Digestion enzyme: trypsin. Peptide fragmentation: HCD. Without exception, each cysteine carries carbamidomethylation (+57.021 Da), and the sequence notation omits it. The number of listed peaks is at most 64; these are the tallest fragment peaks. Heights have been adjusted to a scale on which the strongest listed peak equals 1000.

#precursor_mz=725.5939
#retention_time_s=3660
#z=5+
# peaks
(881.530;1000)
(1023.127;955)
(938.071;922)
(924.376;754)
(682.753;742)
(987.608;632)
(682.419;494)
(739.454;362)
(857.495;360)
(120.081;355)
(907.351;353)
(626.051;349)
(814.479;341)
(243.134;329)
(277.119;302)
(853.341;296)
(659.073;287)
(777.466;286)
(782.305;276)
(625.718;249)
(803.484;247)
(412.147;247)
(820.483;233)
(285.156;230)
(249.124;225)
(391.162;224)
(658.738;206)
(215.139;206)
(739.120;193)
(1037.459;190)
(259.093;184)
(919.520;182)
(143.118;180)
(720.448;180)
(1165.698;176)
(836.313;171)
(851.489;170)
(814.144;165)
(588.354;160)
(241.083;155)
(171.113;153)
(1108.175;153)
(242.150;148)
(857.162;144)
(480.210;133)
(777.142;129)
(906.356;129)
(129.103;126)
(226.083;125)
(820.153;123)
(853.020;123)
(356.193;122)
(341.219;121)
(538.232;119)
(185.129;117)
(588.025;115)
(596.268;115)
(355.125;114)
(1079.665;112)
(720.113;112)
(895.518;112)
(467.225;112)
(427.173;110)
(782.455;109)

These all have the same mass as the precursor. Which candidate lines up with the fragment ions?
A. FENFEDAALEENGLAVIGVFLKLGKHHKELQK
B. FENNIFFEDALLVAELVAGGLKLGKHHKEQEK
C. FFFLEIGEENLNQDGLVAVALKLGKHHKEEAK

A (FENFEDAALEENGLAVIGVFLKLGKHHKELQK).

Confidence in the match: 99%
Fragment annotation:
120.081: imm. F
129.103: y1-H2O
143.118: int. GL-CO
171.113: int. GL
185.129: int. AL
215.139: int. LE-CO
241.083: int. EE-H2O
242.150: int. LQ
243.134: int. LE
249.124: a2
259.093: int. EE
277.119: b2
285.156: int. NGL
341.219: int. GLAV
356.193: int. NGLA
391.162: b3
538.232: b4
588.025: y15³⁺
588.354: y15³⁺ iso1
625.718: y16³⁺
626.051: y16³⁺ iso1
658.738: y17³⁺
659.073: y17³⁺ iso1
682.419: y18³⁺
682.753: y18³⁺ iso1
720.113: y19³⁺
720.448: y19³⁺ iso1
739.120: y20³⁺
739.454: y20³⁺ iso1
777.142: y21³⁺
782.305: b6
782.455: y6
803.484: y13²⁺
820.153: y22³⁺
820.483: y22³⁺ iso1
836.313: b7-NH3
853.020: y14²⁺
853.341: b7
881.530: y15²⁺
906.356: b8-H2O
907.351: b8-NH3
919.520: y7
924.376: b8
938.071: y16²⁺
987.608: y17²⁺
1023.127: y18²⁺
1037.459: b9
1079.665: y19²⁺
1108.175: y20²⁺